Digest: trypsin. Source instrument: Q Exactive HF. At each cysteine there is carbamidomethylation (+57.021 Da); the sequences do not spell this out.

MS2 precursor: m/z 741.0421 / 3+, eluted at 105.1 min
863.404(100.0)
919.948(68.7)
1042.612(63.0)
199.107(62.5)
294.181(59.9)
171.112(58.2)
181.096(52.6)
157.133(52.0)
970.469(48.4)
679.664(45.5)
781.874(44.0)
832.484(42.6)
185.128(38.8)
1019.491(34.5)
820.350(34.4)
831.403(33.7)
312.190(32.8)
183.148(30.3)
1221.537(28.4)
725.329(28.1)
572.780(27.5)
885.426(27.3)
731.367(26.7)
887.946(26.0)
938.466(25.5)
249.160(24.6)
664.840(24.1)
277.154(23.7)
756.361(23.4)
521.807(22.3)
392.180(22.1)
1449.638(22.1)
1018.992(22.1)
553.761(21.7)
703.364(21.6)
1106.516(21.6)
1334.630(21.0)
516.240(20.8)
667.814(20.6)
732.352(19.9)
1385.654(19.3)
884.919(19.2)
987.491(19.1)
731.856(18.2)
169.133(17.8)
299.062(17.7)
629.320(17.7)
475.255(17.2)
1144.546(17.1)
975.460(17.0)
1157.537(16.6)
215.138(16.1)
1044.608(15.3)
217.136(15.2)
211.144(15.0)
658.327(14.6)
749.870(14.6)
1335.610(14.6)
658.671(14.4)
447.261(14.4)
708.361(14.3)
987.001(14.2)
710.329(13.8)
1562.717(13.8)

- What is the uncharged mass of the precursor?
  Evaluating 3 × (m/z − 1.00728) gives 2220.104 Da.

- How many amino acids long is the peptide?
  19 residues.

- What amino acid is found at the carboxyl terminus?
  Lysine [K].

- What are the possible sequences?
  - IAPTIYLDIDSAKYM(ox)ESFK - confident

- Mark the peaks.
  m/z 157.133: a2
m/z 185.128: b2
m/z 277.154: y2-NH3
m/z 294.181: y2
m/z 312.190: int PTI
m/z 392.180: int YLD
m/z 475.255: int PTIY
m/z 553.761: y9(2+)
m/z 667.814: y11(2+)
m/z 679.664: y17(3+)
m/z 703.364: int PTIYLD
m/z 725.329: y12(2+)
m/z 749.870: y13-CH4SO(2+)
m/z 781.874: y13(2+)
m/z 820.350: y6
m/z 831.403: y14-CH4SO(2+)
m/z 863.404: y14(2+)
m/z 887.946: y15-CH4SO(2+)
m/z 919.948: y15(2+)
m/z 938.466: y16-CH4SO(2+)
m/z 970.469: y16(2+)
m/z 987.001: y17-CH4SO(2+)
m/z 1018.992: y17(2+)
m/z 1019.491: y8
m/z 1106.516: y9
m/z 1157.537: y10-CH4SO
m/z 1221.537: y10
m/z 1334.630: y11
m/z 1385.654: y12-CH4SO
m/z 1449.638: y12
m/z 1562.717: y13